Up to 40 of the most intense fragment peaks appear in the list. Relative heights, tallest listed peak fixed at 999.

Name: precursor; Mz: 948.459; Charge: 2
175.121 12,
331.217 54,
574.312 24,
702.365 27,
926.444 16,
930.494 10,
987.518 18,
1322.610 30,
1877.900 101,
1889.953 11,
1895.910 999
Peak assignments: 175.121 y1 +R, 331.217 y2 +R, 574.312 y4 +QD, 702.365 y12^2, 1322.610 b12, 1895.910 precursor
Potential peptides:
#1 TFEDISEKGSLDQDRR	probable
Modified residues: none
Elemental formula: C78H126N24O31
Calculated monoisotopic mass: 1894.9021 Da
Taxon: Homo sapiens
Neutral mass: 1894.903 Da
Order not fixed by the main ion series: T1-D4, I5-D12, Q13-D14

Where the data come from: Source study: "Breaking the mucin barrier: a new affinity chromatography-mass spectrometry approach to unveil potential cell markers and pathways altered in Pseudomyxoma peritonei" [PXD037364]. The study covers Homo sapiens and Trypanosoma cruzi cruzi. Digestion enzyme: trypsin. Acquisition was done on TripleTOF 6600.